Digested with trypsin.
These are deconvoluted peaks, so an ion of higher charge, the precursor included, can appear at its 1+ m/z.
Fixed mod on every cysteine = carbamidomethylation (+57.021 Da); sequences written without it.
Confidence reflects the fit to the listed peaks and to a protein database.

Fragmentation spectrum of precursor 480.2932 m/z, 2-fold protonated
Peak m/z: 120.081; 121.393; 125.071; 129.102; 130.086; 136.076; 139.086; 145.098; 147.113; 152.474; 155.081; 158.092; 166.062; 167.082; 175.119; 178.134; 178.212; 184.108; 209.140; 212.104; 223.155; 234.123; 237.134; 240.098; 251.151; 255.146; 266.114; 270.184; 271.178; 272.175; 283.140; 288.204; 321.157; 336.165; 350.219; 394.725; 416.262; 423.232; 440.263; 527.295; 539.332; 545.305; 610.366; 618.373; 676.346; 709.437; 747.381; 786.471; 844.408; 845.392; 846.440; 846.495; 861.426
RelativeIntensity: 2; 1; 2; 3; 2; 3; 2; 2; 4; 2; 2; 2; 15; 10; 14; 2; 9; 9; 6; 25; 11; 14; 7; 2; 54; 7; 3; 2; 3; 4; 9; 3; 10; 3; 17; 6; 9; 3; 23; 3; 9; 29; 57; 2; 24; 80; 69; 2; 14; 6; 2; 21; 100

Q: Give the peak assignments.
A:
158.092: y(1)-17
175.119: y(1)
209.140: HV-28 internal
223.155: a(2)
237.134: HV internal
251.151: b(2)
255.146: y(2)-17
270.184: VAV internal
272.175: y(2)
350.219: b(3)
423.232: y(4)-17
440.263: y(4)
539.332: y(5)
610.366: y(6)
709.437: y(7)
846.495: y(8)

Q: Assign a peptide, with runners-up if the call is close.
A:
1) LHVAVPAPR (confidence 99%)

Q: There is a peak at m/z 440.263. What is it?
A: The signal at m/z 440.263 is annotated y(4): the last 4 residues (PAPR), charge 1+.

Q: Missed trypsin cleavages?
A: It has none.

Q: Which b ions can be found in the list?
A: b2 and b3.